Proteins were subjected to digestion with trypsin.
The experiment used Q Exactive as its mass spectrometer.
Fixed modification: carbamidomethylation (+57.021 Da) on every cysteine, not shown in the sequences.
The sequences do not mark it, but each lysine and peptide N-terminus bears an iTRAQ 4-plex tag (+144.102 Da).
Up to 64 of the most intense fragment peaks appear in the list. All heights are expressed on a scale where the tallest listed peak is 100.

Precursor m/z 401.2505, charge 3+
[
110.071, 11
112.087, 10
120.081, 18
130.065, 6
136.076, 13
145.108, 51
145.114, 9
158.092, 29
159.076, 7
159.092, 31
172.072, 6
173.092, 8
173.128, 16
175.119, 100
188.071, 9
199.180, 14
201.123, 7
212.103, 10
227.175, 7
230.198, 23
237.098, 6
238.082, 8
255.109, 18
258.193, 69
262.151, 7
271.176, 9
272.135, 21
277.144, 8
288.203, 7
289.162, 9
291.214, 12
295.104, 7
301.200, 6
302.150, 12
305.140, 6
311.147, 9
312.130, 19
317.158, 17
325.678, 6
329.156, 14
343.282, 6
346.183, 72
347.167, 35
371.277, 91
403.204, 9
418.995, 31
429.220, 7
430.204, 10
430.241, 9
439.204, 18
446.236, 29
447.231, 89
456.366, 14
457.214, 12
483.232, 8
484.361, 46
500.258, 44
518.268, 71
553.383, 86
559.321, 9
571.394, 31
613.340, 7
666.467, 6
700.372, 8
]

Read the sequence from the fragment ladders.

Converting the precursor at m/z 401.2505 (3+) to neutral mass gives 1200.730 Da.

y ladder, read from the C-terminal end, beginning with water plus a proton (19.018):
y1 175.119: +156.101 = R
y2 289.162: +114.043 = N
y3 346.183: +57.021 = G
y4 447.231: +101.048 = T
y5 518.268: +71.037 = A
Step from the last y ion to MH+: 683.47 = unidentified residues

b ladder, starting at 1.007 for a proton, read from the N-terminus:
b1 258.193: +257.186 = L/I with the terminal +144.10
b2 371.277: +113.084 = L/I
b3 484.361: +113.084 = L/I
b4 571.394: +87.033 = S

Joining the ladders at b 571.394 and y 518.268: 113.08 = L/I

Sequence matched: ILISLATGNR (theoretical mass 1200.731 Da). The mass differences alone cannot distinguish L from I.

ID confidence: near certain
Explained peaks: {"112.087": "R-NH3 immonium", "145.108": "tag ion", "158.092": "y1-NH3", "159.076": "internal-TG", "172.072": "internal-GN", "173.092": "internal-AT", "173.128": "internal-IS-CO", "175.119": "y1", "199.180": "internal-LI-CO", "201.123": "internal-IS", "227.175": "internal-LI", "230.198": "a1", "258.193": "b1", "272.135": "y2-NH3", "289.162": "y2", "329.156": "y3-NH3", "343.282": "a2", "346.183": "y3", "371.277": "b2", "429.220": "y4-H2O", "430.204": "y4-NH3", "447.231": "y4", "456.366": "a3", "484.361": "b3", "500.258": "y5-H2O", "518.268": "y5", "553.383": "b4-H2O", "571.394": "b4", "613.340": "y6-H2O", "666.467": "b5-H2O", "700.372": "y7-H2O"}